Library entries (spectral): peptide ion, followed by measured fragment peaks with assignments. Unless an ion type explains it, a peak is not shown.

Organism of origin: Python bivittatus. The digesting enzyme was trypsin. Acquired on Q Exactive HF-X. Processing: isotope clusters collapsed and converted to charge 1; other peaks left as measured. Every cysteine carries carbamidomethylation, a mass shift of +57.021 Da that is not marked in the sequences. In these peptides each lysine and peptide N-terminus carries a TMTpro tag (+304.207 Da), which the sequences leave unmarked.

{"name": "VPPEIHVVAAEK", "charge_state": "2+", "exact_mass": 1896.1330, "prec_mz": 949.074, "peak_mz": [110.072,237.134,305.214,324.155,376.288,404.283,437.239,451.320,501.336,574.300,580.362,651.399,673.367,722.436,727.430,821.505,840.514,920.574,977.573,1048.646,1057.632,1076.641,1170.717,1175.712,1246.749,1299.758,1317.786,1396.812,1446.829,1475.855,1493.864,1897.141], "intensity": [2,1,12,4,22,67,7,11,2,10,6,10,14,15,4,18,3,10,8,1,14,5,5,4,3,2,1,7,2,4,100,25], "annotation": ["Imm-H","int. HV","whole tag","int. PPE","a1","b1","int. PPEI","y1","b2","int. PPEIH","y2","y3","int. PPEIHV","y4","b4","y5","b5","y6","b6","a7","y7","b7","y8","b8","b9","y9","b10","y10","b11","y11-H2O","y11","prec"]}
Confidence: confident

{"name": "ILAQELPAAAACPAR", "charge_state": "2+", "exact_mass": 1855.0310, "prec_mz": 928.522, "peak_mz": [175.119,240.134,305.214,311.171,326.182,343.209,382.208,390.304,418.299,486.213,503.239,503.388,531.383,542.240,574.277,602.420,645.314,702.483,716.351,730.479,831.526,859.521,867.415,884.441,972.606,997.525,1126.568,1140.696,1237.603], "intensity": [16,5,33,6,14,14,4,42,100,5,6,4,44,7,6,32,8,4,6,19,4,42,4,34,39,16,27,4,10], "annotation": ["y1","int. PAA","whole tag","int. PAAA","y3-NH3","y3","int. PAAAA","a1","b1","y4-NH3","y4","a2","b2","int. PAAAAC","y5","b3","y6","a4","y7","b4","a5","b5","y9-NH3","y9","b6","y10","y11","b8","y12-NH3"]}
Confidence: confident

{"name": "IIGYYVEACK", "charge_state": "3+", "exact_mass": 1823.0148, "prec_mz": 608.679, "peak_mz": [136.076,201.123,204.080,229.118,232.075,235.144,263.139,305.214,390.304,392.181,418.299,451.320,531.383,588.404,593.341,594.323,611.351,682.388,723.473,751.468,793.420,811.431,886.536,910.499,914.531,1013.600,1142.641], "intensity": [100,5,1,8,2,6,3,10,9,1,28,39,14,44,1,4,50,27,20,84,5,15,5,3,24,6,2], "annotation": ["Imm-Y","int. VE-CO","int. AC-CO","int. VE","int. AC","int. YV-CO","int. YV","whole tag","a1","int. YVE","b1","y1","b2","b3","y2-H2O","y2-NH3","y2","y3","a4","b4","y4-H2O","y4","a5","y5","b5","b6","b7"]}
Confidence: confident

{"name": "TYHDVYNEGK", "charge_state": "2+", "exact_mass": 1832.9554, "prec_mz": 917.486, "peak_mz": [110.072,253.093,301.129,305.214,352.161,378.267,406.262,416.157,451.320,508.342,515.225,541.331,551.315,569.326,619.374,637.384,678.389,706.385,751.427,821.412,892.484,908.480,914.491,920.480,1013.559,1055.549,1083.543,1128.586,1197.586,1265.645,1298.635,1326.628,1383.648,1428.708,1833.962], "intensity": [2,1,1,9,1,3,20,2,7,20,1,4,3,14,2,9,7,13,15,46,4,4,20,18,16,3,10,12,9,10,2,10,3,7,100], "annotation": ["Imm-H","int. HD","int. YH","whole tag","int. HDV","a1","b1","int. YHD","y1","y2","int. YHDV","a2","b2-H2O","b2","y3-H2O","y3","a3","b3","y4","b4","a5","prec-H2O^2+","y5","b5","y6","a6","b6","y7","b7","y8","a8","b8","b9","y9","prec"]}
Confidence: confident